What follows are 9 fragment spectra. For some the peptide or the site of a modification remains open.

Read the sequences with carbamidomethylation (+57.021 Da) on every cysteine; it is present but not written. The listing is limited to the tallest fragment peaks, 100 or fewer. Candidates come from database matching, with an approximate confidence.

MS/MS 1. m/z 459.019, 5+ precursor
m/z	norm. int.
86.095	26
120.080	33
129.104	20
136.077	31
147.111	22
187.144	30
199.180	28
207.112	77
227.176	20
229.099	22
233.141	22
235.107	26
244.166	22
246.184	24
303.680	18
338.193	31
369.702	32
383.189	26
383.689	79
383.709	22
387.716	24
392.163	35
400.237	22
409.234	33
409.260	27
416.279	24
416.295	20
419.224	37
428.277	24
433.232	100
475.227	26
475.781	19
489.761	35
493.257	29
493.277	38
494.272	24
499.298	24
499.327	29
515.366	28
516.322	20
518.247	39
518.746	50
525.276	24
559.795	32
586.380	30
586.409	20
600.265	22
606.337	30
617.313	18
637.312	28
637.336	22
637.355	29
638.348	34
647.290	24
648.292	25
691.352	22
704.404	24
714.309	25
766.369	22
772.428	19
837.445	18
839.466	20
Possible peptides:
  RQAHLCVLASNCDEPMYVK	90%
Matched intensity: 34%
Fragment matches: 86.095 (Imm-L/I), 136.077 (Imm-Y), 147.111 (y1+), 246.184 (y2+), 303.680 (b5++), 338.193 (b3-H2O+), 383.689 (b6++), 392.163 (internal-PMY), 409.234 (y3+), 433.232 (b7++), 489.761 (b8++), 493.257 (b4+), 525.276 (b9++), 559.795 (b10-H2O++), 606.337 (b5+), 617.313 (b11-NH3++), 637.336 (y5+), 766.369 (b6+)

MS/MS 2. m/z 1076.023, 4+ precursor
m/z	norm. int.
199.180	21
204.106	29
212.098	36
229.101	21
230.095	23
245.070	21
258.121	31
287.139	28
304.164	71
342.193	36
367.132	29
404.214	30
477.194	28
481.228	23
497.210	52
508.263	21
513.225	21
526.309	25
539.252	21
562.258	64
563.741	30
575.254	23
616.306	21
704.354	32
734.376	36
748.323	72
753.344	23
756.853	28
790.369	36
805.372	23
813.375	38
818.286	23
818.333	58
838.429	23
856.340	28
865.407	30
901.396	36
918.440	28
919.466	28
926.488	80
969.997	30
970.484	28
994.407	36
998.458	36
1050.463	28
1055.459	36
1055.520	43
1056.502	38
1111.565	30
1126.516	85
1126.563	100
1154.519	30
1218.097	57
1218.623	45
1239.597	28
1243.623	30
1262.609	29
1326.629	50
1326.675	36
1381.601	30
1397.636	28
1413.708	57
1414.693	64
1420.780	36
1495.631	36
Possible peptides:
  QEGSLCAQHCLNNLLQGEYFSPVELSSIAHQLDEEER	60%
Fragment matches: 287.139 (a3+), 304.164 (y2+), 497.210 (b9-H2O++), 790.369 (y6+), 813.375 (b14++), 901.396 (y7-NH3+), 994.407 (b9-NH3+), 1055.459 (y8+), 1126.516 (y9+), 1239.597 (y10+), 1326.629 (y11+), 1495.631 (b13-NH3+)

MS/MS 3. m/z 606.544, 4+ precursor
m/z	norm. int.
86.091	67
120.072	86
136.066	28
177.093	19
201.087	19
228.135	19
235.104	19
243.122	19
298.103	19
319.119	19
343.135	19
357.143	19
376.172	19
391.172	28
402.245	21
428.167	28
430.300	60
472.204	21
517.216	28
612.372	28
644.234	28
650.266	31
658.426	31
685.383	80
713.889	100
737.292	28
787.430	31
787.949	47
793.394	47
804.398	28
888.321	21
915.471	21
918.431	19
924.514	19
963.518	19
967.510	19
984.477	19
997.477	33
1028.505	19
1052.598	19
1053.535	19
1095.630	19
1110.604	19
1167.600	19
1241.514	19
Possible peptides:
  NNFSDTGNFGFGIQEHIDLGIK	90%
Matched intensity: 24%
Fragment matches: 430.300 (y4+), 658.426 (y6+), 685.383 (y12++), 713.889 (y13++), 787.430 (y14++), 924.514 (y8+)

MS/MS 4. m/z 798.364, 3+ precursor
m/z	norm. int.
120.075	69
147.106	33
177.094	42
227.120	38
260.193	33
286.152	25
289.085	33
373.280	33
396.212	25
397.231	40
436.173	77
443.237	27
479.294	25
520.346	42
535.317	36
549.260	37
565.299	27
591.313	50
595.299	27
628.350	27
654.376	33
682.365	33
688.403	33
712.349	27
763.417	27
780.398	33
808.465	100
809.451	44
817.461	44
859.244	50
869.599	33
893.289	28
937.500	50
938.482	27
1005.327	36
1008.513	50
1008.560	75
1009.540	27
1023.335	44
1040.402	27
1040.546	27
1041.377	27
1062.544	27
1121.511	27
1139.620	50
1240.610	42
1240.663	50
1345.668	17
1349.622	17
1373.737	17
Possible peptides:
  GFDDNNDDFLTMAECQFIIK	90%
Matched intensity: 19%
Fragment matches: 260.193 (y2+), 373.280 (y3+), 396.212 (y6-NH3++), 520.346 (y4+), 893.289 (b8+), 937.500 (y7+), 1008.513 (y8+), 1023.335 (b9-NH3+), 1240.610 (y10+)

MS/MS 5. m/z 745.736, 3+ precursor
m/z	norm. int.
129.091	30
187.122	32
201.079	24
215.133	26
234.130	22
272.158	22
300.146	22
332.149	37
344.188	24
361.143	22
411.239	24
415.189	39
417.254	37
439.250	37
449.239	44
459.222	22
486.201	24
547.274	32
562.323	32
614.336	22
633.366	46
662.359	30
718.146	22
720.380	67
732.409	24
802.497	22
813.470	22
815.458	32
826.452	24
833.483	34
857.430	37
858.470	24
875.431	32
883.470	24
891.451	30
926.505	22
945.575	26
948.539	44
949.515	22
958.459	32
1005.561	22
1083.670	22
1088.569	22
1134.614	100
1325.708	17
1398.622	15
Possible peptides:
  ELTISPAYLLWDLSAISQSK	90%
Matched intensity: 25%
Fragment matches: 344.188 (b3+), 439.250 (b4-H2O+), 449.239 (y4+), 562.323 (y5+), 633.366 (y6+), 720.380 (y7+), 815.458 (y8-H2O+), 833.483 (y8+), 857.430 (b8-H2O+)

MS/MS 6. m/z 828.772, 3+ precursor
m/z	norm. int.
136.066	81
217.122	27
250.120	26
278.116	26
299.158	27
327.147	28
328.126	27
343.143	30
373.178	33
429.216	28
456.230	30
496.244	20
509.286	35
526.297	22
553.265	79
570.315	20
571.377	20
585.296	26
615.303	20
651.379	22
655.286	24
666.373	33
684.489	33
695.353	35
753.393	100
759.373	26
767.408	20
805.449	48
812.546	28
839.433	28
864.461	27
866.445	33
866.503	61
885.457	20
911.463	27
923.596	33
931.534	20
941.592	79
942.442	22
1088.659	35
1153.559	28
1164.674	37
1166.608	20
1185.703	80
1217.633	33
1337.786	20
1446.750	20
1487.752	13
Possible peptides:
  YYSVQNLGICTPFEQLLVALR	90%
Matched intensity: 18%
Fragment matches: 684.489 (y6+), 812.546 (y7+), 923.596 (y8-H2O+), 941.592 (y8+), 1088.659 (y9+), 1185.703 (y10+)

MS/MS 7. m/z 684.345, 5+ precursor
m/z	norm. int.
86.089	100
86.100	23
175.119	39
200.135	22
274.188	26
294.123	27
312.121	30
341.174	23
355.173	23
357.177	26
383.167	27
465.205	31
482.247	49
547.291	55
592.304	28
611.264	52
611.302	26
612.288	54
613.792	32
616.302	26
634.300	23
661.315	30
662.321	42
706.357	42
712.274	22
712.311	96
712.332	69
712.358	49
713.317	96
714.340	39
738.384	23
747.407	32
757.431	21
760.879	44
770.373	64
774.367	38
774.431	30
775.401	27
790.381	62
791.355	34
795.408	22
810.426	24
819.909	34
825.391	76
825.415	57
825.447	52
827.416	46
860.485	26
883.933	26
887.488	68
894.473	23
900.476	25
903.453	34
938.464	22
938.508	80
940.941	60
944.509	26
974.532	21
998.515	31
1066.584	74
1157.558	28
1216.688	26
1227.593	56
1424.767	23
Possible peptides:
  SSHAVELACRDPSQVENLASSLQLITECFR	90%
Matched intensity: 29%
Fragment matches: 86.100 (Imm-L/I), 175.119 (y1+), 294.123 (b3-H2O+), 355.173 (a4+), 357.177 (internal-QVE), 383.167 (b4+), 482.247 (b5+), 611.264 (y4+), 613.792 (b11++), 662.321 (b12++), 706.357 (b7-H2O+), 712.311 (y5+), 760.879 (y13-NH3++), 795.408 (b8+), 825.391 (y6+), 827.416 (b23+++), 938.464 (y7+), 940.941 (b17++)

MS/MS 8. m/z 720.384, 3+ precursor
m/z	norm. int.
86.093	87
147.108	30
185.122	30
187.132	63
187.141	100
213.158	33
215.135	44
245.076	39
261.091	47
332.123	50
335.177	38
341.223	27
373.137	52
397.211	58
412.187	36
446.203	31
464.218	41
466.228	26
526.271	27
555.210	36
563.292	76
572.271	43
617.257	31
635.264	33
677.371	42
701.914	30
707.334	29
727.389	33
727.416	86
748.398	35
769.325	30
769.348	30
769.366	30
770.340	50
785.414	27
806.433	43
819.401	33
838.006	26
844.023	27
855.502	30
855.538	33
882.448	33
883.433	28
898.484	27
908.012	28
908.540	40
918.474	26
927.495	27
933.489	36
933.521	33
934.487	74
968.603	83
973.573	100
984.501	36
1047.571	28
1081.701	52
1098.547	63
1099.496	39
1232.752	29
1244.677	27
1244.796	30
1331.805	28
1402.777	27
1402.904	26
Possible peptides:
  VIQGDGVDINTLQEIVEGMK with an M+1 precursor	90%
Matched intensity: 14%
Fragment matches: 213.158 (b2+), 335.177 (y3+), 341.223 (b3+), 446.203 (y4-H2O+), 464.218 (y4+), 563.292 (y5+), 933.489 (y8+), 934.487 (y8+ isotope)

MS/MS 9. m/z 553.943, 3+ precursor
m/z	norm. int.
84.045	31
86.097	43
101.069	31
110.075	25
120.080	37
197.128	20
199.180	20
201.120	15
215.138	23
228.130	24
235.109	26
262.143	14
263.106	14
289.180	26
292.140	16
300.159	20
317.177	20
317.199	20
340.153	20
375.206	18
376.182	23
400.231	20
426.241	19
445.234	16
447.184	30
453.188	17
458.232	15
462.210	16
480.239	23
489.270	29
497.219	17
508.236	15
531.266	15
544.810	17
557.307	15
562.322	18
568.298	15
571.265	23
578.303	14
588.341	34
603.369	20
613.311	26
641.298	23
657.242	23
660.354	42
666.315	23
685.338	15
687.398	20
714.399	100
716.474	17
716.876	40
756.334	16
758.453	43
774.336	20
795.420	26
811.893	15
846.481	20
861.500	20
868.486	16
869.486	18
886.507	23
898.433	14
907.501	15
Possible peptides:
  LCGPCSVQAVVLNDK	99%
Matched intensity: 25%
Fragment matches: 84.045 (Imm-Q-NH3), 86.097 (Imm-L/I), 262.143 (y2+), 376.182 (y3+), 489.270 (y4+), 588.341 (y5+), 657.242 (b6-H2O+), 685.338 (y13-NH3++), 687.398 (y6+), 756.334 (b7-H2O+), 758.453 (y7+), 774.336 (b7+), 868.486 (y8-H2O+), 869.486 (y8-NH3+), 886.507 (y8+)

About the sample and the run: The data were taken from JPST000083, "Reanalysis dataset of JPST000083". The biological source of the sample is Homo sapiens. Protease for the digest: trypsin. The instrument was TripleTOF 5600.